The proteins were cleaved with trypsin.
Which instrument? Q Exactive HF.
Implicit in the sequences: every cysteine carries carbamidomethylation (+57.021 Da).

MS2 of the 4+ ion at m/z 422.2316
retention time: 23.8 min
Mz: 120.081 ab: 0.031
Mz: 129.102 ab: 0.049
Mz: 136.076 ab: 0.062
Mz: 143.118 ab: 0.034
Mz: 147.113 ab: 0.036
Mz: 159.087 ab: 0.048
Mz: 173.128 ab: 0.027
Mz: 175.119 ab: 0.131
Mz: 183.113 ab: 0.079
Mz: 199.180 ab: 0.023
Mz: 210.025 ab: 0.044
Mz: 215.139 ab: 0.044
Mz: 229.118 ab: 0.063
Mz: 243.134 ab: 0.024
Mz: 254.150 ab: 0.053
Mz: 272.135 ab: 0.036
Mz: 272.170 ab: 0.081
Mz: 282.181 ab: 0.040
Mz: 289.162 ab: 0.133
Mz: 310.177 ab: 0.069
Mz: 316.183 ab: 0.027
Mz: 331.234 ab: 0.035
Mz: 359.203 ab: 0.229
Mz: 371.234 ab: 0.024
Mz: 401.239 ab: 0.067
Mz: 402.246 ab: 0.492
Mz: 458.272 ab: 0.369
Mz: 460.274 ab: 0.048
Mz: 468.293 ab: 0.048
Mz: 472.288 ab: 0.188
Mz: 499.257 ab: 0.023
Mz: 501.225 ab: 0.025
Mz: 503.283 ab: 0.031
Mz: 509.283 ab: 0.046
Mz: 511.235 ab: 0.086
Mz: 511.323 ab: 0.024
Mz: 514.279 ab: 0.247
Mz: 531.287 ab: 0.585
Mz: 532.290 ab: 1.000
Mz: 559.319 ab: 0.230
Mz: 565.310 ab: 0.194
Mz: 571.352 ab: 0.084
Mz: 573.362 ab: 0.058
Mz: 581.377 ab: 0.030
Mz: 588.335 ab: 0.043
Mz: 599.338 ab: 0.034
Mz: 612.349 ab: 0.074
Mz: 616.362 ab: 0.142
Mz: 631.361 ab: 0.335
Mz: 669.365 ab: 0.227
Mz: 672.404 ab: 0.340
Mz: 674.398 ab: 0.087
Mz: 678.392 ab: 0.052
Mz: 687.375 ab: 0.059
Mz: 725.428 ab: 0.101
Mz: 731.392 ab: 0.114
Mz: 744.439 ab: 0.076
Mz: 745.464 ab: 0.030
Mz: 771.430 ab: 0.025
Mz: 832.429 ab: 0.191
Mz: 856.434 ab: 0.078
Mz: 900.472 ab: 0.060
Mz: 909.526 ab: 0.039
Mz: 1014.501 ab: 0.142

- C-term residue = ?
  Arginine (R).

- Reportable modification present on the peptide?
  None to report.

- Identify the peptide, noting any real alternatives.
  GTLLEKEENITVSPR
Confidence: 0.99

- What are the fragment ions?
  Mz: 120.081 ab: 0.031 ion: unknown
Mz: 129.102 ab: 0.049 ion: unknown
Mz: 136.076 ab: 0.062 ion: unknown
Mz: 143.118 ab: 0.034 ion: unknown
Mz: 147.113 ab: 0.036 ion: unknown
Mz: 159.087 ab: 0.048 ion: unknown
Mz: 173.128 ab: 0.027 ion: unknown
Mz: 175.119 ab: 0.131 ion: y(1)
Mz: 183.113 ab: 0.079 ion: unknown
Mz: 199.180 ab: 0.023 ion: unknown
Mz: 210.025 ab: 0.044 ion: unknown
Mz: 215.139 ab: 0.044 ion: unknown
Mz: 229.118 ab: 0.063 ion: unknown
Mz: 243.134 ab: 0.024 ion: unknown
Mz: 254.150 ab: 0.053 ion: b(3)-H2O
Mz: 272.135 ab: 0.036 ion: unknown
Mz: 272.170 ab: 0.081 ion: y(2)
Mz: 282.181 ab: 0.040 ion: unknown
Mz: 289.162 ab: 0.133 ion: unknown
Mz: 310.177 ab: 0.069 ion: unknown
Mz: 316.183 ab: 0.027 ion: unknown
Mz: 331.234 ab: 0.035 ion: unknown
Mz: 359.203 ab: 0.229 ion: y(3)
Mz: 371.234 ab: 0.024 ion: unknown
Mz: 401.239 ab: 0.067 ion: ITVS internal
Mz: 402.246 ab: 0.492 ion: unknown
Mz: 458.272 ab: 0.369 ion: y(4)
Mz: 460.274 ab: 0.048 ion: unknown
Mz: 468.293 ab: 0.048 ion: unknown
Mz: 472.288 ab: 0.188 ion: unknown
Mz: 499.257 ab: 0.023 ion: unknown
Mz: 501.225 ab: 0.025 ion: unknown
Mz: 503.283 ab: 0.031 ion: unknown
Mz: 509.283 ab: 0.046 ion: unknown
Mz: 511.235 ab: 0.086 ion: unknown
Mz: 511.323 ab: 0.024 ion: unknown
Mz: 514.279 ab: 0.247 ion: b(5)
Mz: 531.287 ab: 0.585 ion: unknown
Mz: 532.290 ab: 1.000 ion: unknown
Mz: 559.319 ab: 0.230 ion: y(5)
Mz: 565.310 ab: 0.194 ion: unknown
Mz: 571.352 ab: 0.084 ion: unknown
Mz: 573.362 ab: 0.058 ion: unknown
Mz: 581.377 ab: 0.030 ion: unknown
Mz: 588.335 ab: 0.043 ion: unknown
Mz: 599.338 ab: 0.034 ion: unknown
Mz: 612.349 ab: 0.074 ion: unknown
Mz: 616.362 ab: 0.142 ion: unknown
Mz: 631.361 ab: 0.335 ion: unknown
Mz: 669.365 ab: 0.227 ion: unknown
Mz: 672.404 ab: 0.340 ion: y(6)
Mz: 674.398 ab: 0.087 ion: unknown
Mz: 678.392 ab: 0.052 ion: unknown
Mz: 687.375 ab: 0.059 ion: unknown
Mz: 725.428 ab: 0.101 ion: unknown
Mz: 731.392 ab: 0.114 ion: unknown
Mz: 744.439 ab: 0.076 ion: unknown
Mz: 745.464 ab: 0.030 ion: unknown
Mz: 771.430 ab: 0.025 ion: b(7)
Mz: 832.429 ab: 0.191 ion: unknown
Mz: 856.434 ab: 0.078 ion: unknown
Mz: 900.472 ab: 0.060 ion: b(8)
Mz: 909.526 ab: 0.039 ion: unknown
Mz: 1014.501 ab: 0.142 ion: b(9)

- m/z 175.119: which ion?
  The m/z 175.119 peak is y(1), meaning the last residue (R), charge 1+.

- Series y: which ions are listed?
  y1, y2, y3, y4, y5 and y6.